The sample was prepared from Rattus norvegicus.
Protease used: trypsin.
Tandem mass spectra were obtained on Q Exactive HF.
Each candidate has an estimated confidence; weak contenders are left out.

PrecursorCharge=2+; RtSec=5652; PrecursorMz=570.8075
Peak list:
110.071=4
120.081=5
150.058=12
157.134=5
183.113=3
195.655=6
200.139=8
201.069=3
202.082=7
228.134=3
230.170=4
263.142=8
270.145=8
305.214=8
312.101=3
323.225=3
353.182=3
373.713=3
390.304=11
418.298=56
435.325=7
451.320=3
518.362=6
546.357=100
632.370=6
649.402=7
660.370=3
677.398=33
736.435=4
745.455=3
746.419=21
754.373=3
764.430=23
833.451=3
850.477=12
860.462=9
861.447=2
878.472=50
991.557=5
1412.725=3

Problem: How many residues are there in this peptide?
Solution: The peptide is 7 residues long.

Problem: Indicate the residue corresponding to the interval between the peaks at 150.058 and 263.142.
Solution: Observed 113.084, residue mass 113.084, matched to leucine or isoleucine (L/I).

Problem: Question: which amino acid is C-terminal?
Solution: M, methionine.

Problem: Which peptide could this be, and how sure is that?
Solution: (+304.21)-IQMSNLM [very high]

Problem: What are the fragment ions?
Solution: 546.357: b2; 418.298: b1; 878.472: b5; 677.398: b3; 764.430: b4; 746.419: b4-H2O; 850.477: a5; 150.058: y1; 390.304: a1; 860.462: b5-H2O; 200.139: internal NL-CO; 305.214: whole tag; 263.142: y2; 202.082: internal SN; 649.402: a3; 518.362: a2; 991.557: b6; 736.435: a4; 660.370: b3-NH3; 228.134: internal NL; 861.447: b5-NH3

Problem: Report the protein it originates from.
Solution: V-type proton ATPase subunit E 1 (Atp6v1e1, Q6PCU2), residues 70 to 76.

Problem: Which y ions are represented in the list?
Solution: y1 and y2.

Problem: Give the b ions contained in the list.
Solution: b1, b2, b3, b4, b5 and b6.

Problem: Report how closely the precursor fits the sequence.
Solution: Compared with the calculated m/z (570.8074), the error amounts to +0.1 ppm.